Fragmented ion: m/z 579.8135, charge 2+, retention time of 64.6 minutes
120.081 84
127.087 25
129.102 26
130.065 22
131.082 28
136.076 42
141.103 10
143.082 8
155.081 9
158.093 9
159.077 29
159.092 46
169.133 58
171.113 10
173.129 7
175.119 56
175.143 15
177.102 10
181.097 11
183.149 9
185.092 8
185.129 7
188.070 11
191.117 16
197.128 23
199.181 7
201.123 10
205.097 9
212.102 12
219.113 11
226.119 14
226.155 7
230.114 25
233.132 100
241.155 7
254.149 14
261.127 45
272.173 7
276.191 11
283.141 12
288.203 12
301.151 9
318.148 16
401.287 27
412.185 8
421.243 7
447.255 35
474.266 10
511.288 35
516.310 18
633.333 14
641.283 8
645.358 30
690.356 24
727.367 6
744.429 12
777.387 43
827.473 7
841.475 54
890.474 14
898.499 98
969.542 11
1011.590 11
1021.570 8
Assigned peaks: 175.119 (y1), 288.203 (y2), 401.287 (y3), 516.310 (y4), 645.358 (y5), 744.429 (y6), 841.475 (y7), 421.243 (y7²⁺), 898.499 (y8), 1011.590 (y9), 261.127 (b2), 318.148 (b3), 158.093 (y1-NH3), 197.128 (b2-CH4SO), 254.149 (b3-CH4SO), 233.132 (a2)
Proposed sequence: M[+15.9949]LGPVEDILR
Match confidence: firm
Modified residues: oxidation on M1; Elemental formula: C50H87N13O16S; Calculated monoisotopic mass: 1157.6114 Da; Mass error: +0.9 ppm; Bond coverage: 9 of 9; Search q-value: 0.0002; Protein: cAMP-dependent protein kinase regulatory subunit (PTSG_10226, F2UQN9); Protein positions: 350-359; Order taken from the database: none

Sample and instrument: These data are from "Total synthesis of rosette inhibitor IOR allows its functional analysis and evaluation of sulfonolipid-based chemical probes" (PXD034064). Photoaffinity probe (7.5 µM) labelling with UV crosslinking, then click chemistry to biotin-TAMRA. Streptavidin enrichment with on-bead trypsin/Lys-C digestion, or in-gel digestion. Nano-LC on a 50 cm C18 column, DDA on Q Exactive Plus/HF. The digest was prepared with trypsin.